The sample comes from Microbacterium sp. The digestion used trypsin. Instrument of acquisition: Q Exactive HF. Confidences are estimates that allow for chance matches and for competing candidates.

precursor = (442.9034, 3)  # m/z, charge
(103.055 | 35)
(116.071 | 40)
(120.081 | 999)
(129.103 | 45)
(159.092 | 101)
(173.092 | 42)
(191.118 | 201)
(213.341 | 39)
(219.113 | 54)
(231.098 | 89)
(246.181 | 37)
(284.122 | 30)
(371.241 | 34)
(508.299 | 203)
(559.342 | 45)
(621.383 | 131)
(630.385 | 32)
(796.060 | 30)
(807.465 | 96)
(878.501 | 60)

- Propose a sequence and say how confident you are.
  FATEAWLHRVP [high]

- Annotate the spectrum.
  F immonium (120.08); y4 (508.30); a2 (191.12); y5 (621.38); W immonium (159.09); y6 (807.47); TE internal (231.10); y7 (878.50); b2 (219.11); AT internal (173.09); y1 (116.07); y3 (371.24)

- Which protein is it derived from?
  Biotin/lipoate A/B protein ligase family protein (PWF71_15000, A0AAJ5VAB9, Microbacterium maritypicum), residues 339 to 349 (other genes whose proteins hold it: 3).

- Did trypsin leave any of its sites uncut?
  missed=1; after R9.

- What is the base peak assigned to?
  Peak m/z 120.081 -> F immonium: the immonium ion of phenylalanine.

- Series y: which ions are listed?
  y1, y3, y4, y5, y6 and y7.